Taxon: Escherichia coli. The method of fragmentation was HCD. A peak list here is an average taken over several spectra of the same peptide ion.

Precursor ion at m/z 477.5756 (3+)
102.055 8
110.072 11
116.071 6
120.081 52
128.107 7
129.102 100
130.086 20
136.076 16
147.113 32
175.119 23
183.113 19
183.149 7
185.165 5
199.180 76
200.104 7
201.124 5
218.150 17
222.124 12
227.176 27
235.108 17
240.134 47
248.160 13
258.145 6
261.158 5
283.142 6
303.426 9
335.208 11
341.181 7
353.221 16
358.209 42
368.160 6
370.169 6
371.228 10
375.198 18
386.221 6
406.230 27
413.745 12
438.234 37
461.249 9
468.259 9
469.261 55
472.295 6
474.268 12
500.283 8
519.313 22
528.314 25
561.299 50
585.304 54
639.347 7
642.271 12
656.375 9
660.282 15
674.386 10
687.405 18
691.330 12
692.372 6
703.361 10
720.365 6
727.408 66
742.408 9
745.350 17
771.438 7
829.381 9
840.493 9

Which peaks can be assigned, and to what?
  175.12 y1
  375.20 y3
  474.27 y4
  561.30 y5
  674.39 y6
  771.44 y7
  386.22 y7^2
  660.28 b6
  656.38 y6-H2O
  183.11 b2-NH3
  642.27 b6-H2O
  370.17 b7-H2O^2
  102.06 immonium E

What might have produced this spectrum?
1) AKDDETPLSVAER [99%]

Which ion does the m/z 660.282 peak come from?
m/z 660.282 corresponds to b6, i.e. the first 6 residues (AKDDET), charge 1+.